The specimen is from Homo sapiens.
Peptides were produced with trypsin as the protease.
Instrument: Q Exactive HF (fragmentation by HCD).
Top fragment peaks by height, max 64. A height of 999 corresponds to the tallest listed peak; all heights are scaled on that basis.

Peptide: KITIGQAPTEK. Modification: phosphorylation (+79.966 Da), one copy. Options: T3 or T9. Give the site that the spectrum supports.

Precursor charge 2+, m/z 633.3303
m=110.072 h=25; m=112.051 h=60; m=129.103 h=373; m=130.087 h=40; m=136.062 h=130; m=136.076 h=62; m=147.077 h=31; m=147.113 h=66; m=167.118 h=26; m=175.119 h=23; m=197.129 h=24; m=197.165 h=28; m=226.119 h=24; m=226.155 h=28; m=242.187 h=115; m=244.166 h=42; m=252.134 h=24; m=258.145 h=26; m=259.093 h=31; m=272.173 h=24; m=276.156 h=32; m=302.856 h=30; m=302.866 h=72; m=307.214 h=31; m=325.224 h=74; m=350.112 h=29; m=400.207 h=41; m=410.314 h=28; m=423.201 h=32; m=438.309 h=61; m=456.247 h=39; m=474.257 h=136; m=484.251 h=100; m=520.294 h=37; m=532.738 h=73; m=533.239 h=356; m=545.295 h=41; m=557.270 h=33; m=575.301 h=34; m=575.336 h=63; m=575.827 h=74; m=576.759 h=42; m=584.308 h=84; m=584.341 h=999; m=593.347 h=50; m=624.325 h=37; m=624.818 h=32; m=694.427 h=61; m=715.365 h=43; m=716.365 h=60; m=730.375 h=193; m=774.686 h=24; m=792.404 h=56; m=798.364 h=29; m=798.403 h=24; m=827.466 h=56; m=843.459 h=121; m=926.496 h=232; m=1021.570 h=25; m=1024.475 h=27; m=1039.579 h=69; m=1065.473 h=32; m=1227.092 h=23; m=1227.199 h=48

T3 is the modified position, so the peptide reads KIT[+79.9663]IGQAPTEK. A modification at T3 accounts for y4 at 474.257, y7 at 730.375 and y8 at 843.459, whereas one at T9 does not.

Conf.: 99%
Interpreted peaks:
mz,ion
147.113,y1
276.156,y2
474.257,y4
545.295,y5
730.375,y7
843.459,y8
1024.475,y9
242.187,b2
423.201,b3
792.404,b7
129.103,y1-H2O
130.087,y1-NH3
258.145,y2-H2O
456.247,y4-H2O
926.496,y9-H3PO4
1039.579,y10-H3PO4
520.294,y10-H3PO4^2+
325.224,b3-H3PO4
438.309,b4-H3PO4
575.301,b5-H2O
694.427,b7-H3PO4
1021.570,b10-H3PO4
584.341,precursor-H3PO4^2+
624.325,precursor-H2O^2+
624.818,precursor-NH3^2+